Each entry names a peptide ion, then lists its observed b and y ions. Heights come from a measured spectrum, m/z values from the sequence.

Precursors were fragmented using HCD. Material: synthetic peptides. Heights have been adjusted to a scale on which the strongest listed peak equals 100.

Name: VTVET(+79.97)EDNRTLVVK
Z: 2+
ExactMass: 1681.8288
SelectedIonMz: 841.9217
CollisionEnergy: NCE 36
peaks:
- mass_to_charge: 147.11
  h: 88
  assignment: "y1"
- mass_to_charge: 201.12
  h: 100
  assignment: "b2"
- mass_to_charge: 246.18
  h: 76
  assignment: "y2"
- mass_to_charge: 300.19
  h: 6
  assignment: "b3"
- mass_to_charge: 345.25
  h: 27
  assignment: "y3"
- mass_to_charge: 429.23
  h: 6
  assignment: "b4"
- mass_to_charge: 537.30
  h: 9
  assignment: "y9++"
- mass_to_charge: 613.26
  h: 16
  assignment: "b10++"
- mass_to_charge: 829.53
  h: 65
  assignment: "y7"
- mass_to_charge: 944.55
  h: 38
  assignment: "y8"
- mass_to_charge: 1073.59
  h: 39
  assignment: "y9"
- mass_to_charge: 1437.66
  h: 9
  assignment: "b12"

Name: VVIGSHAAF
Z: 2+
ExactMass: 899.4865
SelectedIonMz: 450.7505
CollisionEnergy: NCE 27
peaks:
- mass_to_charge: 166.09
  h: 8
  assignment: "y1"
- mass_to_charge: 199.14
  h: 51
  assignment: "b2"
- mass_to_charge: 237.12
  h: 1
  assignment: "y2"
- mass_to_charge: 312.23
  h: 2
  assignment: "b3"
- mass_to_charge: 351.68
  h: 12
  assignment: "y7++"
- mass_to_charge: 401.22
  h: 2
  assignment: "y8++"
- mass_to_charge: 445.22
  h: 6
  assignment: "y4"
- mass_to_charge: 532.25
  h: 4
  assignment: "y5"
- mass_to_charge: 589.27
  h: 30
  assignment: "y6"
- mass_to_charge: 664.38
  h: 2
  assignment: "b7"
- mass_to_charge: 702.36
  h: 100
  assignment: "y7"
- mass_to_charge: 735.41
  h: 3
  assignment: "b8"
- mass_to_charge: 801.43
  h: 13
  assignment: "y8"

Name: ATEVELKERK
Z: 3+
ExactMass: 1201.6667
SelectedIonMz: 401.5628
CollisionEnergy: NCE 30
peaks:
- mass_to_charge: 147.11
  h: 22
  assignment: "y1"
- mass_to_charge: 173.09
  h: 28
  assignment: "b2"
- mass_to_charge: 280.68
  h: 5
  assignment: "y4++"
- mass_to_charge: 303.21
  h: 16
  assignment: "y2"
- mass_to_charge: 337.22
  h: 26
  assignment: "y5++"
- mass_to_charge: 401.74
  h: 26
  assignment: "y6++"
- mass_to_charge: 432.26
  h: 40
  assignment: "y3"
- mass_to_charge: 451.28
  h: 80
  assignment: "y7++"
- mass_to_charge: 515.80
  h: 100
  assignment: "y8++"
- mass_to_charge: 528.79
  h: 5
  assignment: "b9++"
- mass_to_charge: 560.35
  h: 42
  assignment: "y4"
- mass_to_charge: 566.32
  h: 95
  assignment: "y9++"
- mass_to_charge: 673.44
  h: 46
  assignment: "y5"
- mass_to_charge: 802.48
  h: 55
  assignment: "y6"
- mass_to_charge: 901.55
  h: 22
  assignment: "y7"

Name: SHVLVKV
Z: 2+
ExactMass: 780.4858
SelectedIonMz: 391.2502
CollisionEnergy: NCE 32
peaks:
- mass_to_charge: 118.09
  h: 13
  assignment: "y1"
- mass_to_charge: 225.10
  h: 100
  assignment: "b2"
- mass_to_charge: 246.18
  h: 34
  assignment: "y2"
- mass_to_charge: 324.17
  h: 89
  assignment: "b3"
- mass_to_charge: 332.71
  h: 1
  assignment: "b6++"
- mass_to_charge: 345.25
  h: 8
  assignment: "y3"
- mass_to_charge: 347.73
  h: 7
  assignment: "y6++"
- mass_to_charge: 437.25
  h: 52
  assignment: "b4"
- mass_to_charge: 458.33
  h: 9
  assignment: "y4"
- mass_to_charge: 536.32
  h: 13
  assignment: "b5"
- mass_to_charge: 557.40
  h: 8
  assignment: "y5"

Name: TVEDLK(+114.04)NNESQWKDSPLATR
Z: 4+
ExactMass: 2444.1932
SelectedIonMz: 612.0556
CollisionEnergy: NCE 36
peaks:
- mass_to_charge: 175.12
  h: 28
  assignment: "y1"
- mass_to_charge: 201.12
  h: 70
  assignment: "b2"
- mass_to_charge: 276.17
  h: 9
  assignment: "y2"
- mass_to_charge: 279.17
  h: 5
  assignment: "y5++"
- mass_to_charge: 330.17
  h: 4
  assignment: "b3"
- mass_to_charge: 347.20
  h: 25
  assignment: "y3"
- mass_to_charge: 444.25
  h: 12
  assignment: "y8++"
- mass_to_charge: 445.19
  h: 9
  assignment: "b4"
- mass_to_charge: 460.29
  h: 11
  assignment: "y4"
- mass_to_charge: 537.29
  h: 11
  assignment: "y9++"
- mass_to_charge: 557.34
  h: 53
  assignment: "y5"
- mass_to_charge: 601.32
  h: 5
  assignment: "y10++"
- mass_to_charge: 644.37
  h: 73
  assignment: "y6"
- mass_to_charge: 644.84
  h: 26
  assignment: "y11++"
- mass_to_charge: 700.34
  h: 10
  assignment: "b17+++"
- mass_to_charge: 709.36
  h: 13
  assignment: "y12++"
- mass_to_charge: 759.40
  h: 100
  assignment: "y7"
- mass_to_charge: 766.38
  h: 20
  assignment: "y13++"
- mass_to_charge: 823.40
  h: 42
  assignment: "y14++"
- mass_to_charge: 887.49
  h: 57
  assignment: "y8"
- mass_to_charge: 944.47
  h: 18
  assignment: "y15++"
- mass_to_charge: 1073.57
  h: 35
  assignment: "y9"
- mass_to_charge: 1288.66
  h: 7
  assignment: "y11"

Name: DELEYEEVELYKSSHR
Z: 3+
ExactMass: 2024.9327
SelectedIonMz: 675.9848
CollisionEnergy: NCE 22
peaks:
- mass_to_charge: 175.12
  h: 4
  assignment: "y1"
- mass_to_charge: 245.08
  h: 56
  assignment: "b2"
- mass_to_charge: 358.16
  h: 22
  assignment: "b3"
- mass_to_charge: 445.75
  h: 1
  assignment: "y7++"
- mass_to_charge: 486.24
  h: 2
  assignment: "y4"
- mass_to_charge: 487.20
  h: 17
  assignment: "b4"
- mass_to_charge: 510.27
  h: 3
  assignment: "y8++"
- mass_to_charge: 559.80
  h: 4
  assignment: "y9++"
- mass_to_charge: 624.32
  h: 14
  assignment: "y10++"
- mass_to_charge: 650.27
  h: 2
  assignment: "b5"
- mass_to_charge: 688.84
  h: 33
  assignment: "y11++"
- mass_to_charge: 770.38
  h: 100
  assignment: "y12++"
- mass_to_charge: 834.90
  h: 89
  assignment: "y13++"
- mass_to_charge: 891.44
  h: 77
  assignment: "y14++"
- mass_to_charge: 1019.53
  h: 2
  assignment: "y8"

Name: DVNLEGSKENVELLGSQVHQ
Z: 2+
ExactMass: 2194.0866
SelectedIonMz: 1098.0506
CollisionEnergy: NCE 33
peaks:
- mass_to_charge: 147.08
  h: 15
  assignment: "y1"
- mass_to_charge: 215.10
  h: 29
  assignment: "b2"
- mass_to_charge: 284.14
  h: 100
  assignment: "y2"
- mass_to_charge: 329.15
  h: 91
  assignment: "b3"
- mass_to_charge: 383.20
  h: 19
  assignment: "y3"
- mass_to_charge: 442.23
  h: 25
  assignment: "b4"
- mass_to_charge: 511.26
  h: 4
  assignment: "y4"
- mass_to_charge: 571.27
  h: 7
  assignment: "b5"
- mass_to_charge: 598.29
  h: 11
  assignment: "y5"
- mass_to_charge: 628.29
  h: 3
  assignment: "b6"
- mass_to_charge: 655.32
  h: 42
  assignment: "y6"
- mass_to_charge: 657.81
  h: 10
  assignment: "b12++"
- mass_to_charge: 714.35
  h: 9
  assignment: "b13++"
- mass_to_charge: 715.33
  h: 4
  assignment: "b7"
- mass_to_charge: 768.40
  h: 24
  assignment: "y7"
- mass_to_charge: 770.90
  h: 3
  assignment: "b14++"
- mass_to_charge: 812.92
  h: 7
  assignment: "y15++"
- mass_to_charge: 881.48
  h: 17
  assignment: "y8"
- mass_to_charge: 933.98
  h: 6
  assignment: "y17++"
- mass_to_charge: 956.49
  h: 3
  assignment: "b18++"
- mass_to_charge: 972.46
  h: 14
  assignment: "b9"
- mass_to_charge: 991.00
  h: 6
  assignment: "y18++"
- mass_to_charge: 1010.53
  h: 18
  assignment: "y9"
- mass_to_charge: 1025.02
  h: 6
  assignment: "b19++"
- mass_to_charge: 1040.54
  h: 4
  assignment: "y19++"
- mass_to_charge: 1086.51
  h: 10
  assignment: "b10"
- mass_to_charge: 1109.59
  h: 7
  assignment: "y10"
- mass_to_charge: 1185.57
  h: 11
  assignment: "b11"
- mass_to_charge: 1223.64
  h: 8
  assignment: "y11"
- mass_to_charge: 1314.62
  h: 8
  assignment: "b12"
- mass_to_charge: 1352.68
  h: 7
  assignment: "y12"

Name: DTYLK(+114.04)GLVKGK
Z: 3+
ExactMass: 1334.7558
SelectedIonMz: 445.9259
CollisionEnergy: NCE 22
peaks:
- mass_to_charge: 204.13
  h: 2
  assignment: "y2"
- mass_to_charge: 217.08
  h: 17
  assignment: "b2"
- mass_to_charge: 301.21
  h: 3
  assignment: "y6++"
- mass_to_charge: 332.23
  h: 2
  assignment: "y3"
- mass_to_charge: 380.15
  h: 3
  assignment: "b3"
- mass_to_charge: 422.27
  h: 17
  assignment: "y7++"
- mass_to_charge: 431.30
  h: 4
  assignment: "y4"
- mass_to_charge: 478.82
  h: 32
  assignment: "y8++"
- mass_to_charge: 493.23
  h: 1
  assignment: "b4"
- mass_to_charge: 560.35
  h: 100
  assignment: "y9++"
- mass_to_charge: 601.40
  h: 7
  assignment: "y6"
- mass_to_charge: 610.87
  h: 4
  assignment: "y10++"
- mass_to_charge: 843.54
  h: 2
  assignment: "y7"

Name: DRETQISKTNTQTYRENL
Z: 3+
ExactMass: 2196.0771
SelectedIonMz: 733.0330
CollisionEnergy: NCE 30
peaks:
- mass_to_charge: 530.28
  h: 50
  assignment: "b9++"
- mass_to_charge: 531.29
  h: 20
  assignment: "y4"
- mass_to_charge: 587.30
  h: 30
  assignment: "b10++"
- mass_to_charge: 630.28
  h: 70
  assignment: "b5"
- mass_to_charge: 637.82
  h: 10
  assignment: "b11++"
- mass_to_charge: 684.35
  h: 40
  assignment: "y11++"
- mass_to_charge: 694.35
  h: 40
  assignment: "y5"
- mass_to_charge: 701.85
  h: 10
  assignment: "b12++"
- mass_to_charge: 727.87
  h: 20
  assignment: "y12++"
- mass_to_charge: 743.37
  h: 100
  assignment: "b6"
- mass_to_charge: 795.40
  h: 80
  assignment: "y6"
- mass_to_charge: 830.40
  h: 70
  assignment: "b7"
- mass_to_charge: 923.46
  h: 60
  assignment: "y7"
- mass_to_charge: 958.50
  h: 40
  assignment: "b8"
- mass_to_charge: 1024.51
  h: 50
  assignment: "y8"
- mass_to_charge: 1138.55
  h: 50
  assignment: "y9"
- mass_to_charge: 1239.60
  h: 50
  assignment: "y10"

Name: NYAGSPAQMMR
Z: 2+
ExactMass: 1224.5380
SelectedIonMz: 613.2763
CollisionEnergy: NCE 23
peaks:
- mass_to_charge: 175.12
  h: 8
  assignment: "y1"
- mass_to_charge: 278.11
  h: 76
  assignment: "b2"
- mass_to_charge: 349.15
  h: 38
  assignment: "b3"
- mass_to_charge: 406.17
  h: 4
  assignment: "b4"
- mass_to_charge: 493.20
  h: 10
  assignment: "b5"
- mass_to_charge: 556.25
  h: 5
  assignment: "y10++"
- mass_to_charge: 733.35
  h: 62
  assignment: "y6"
- mass_to_charge: 820.38
  h: 20
  assignment: "y7"
- mass_to_charge: 877.40
  h: 85
  assignment: "y8"
- mass_to_charge: 948.44
  h: 100
  assignment: "y9"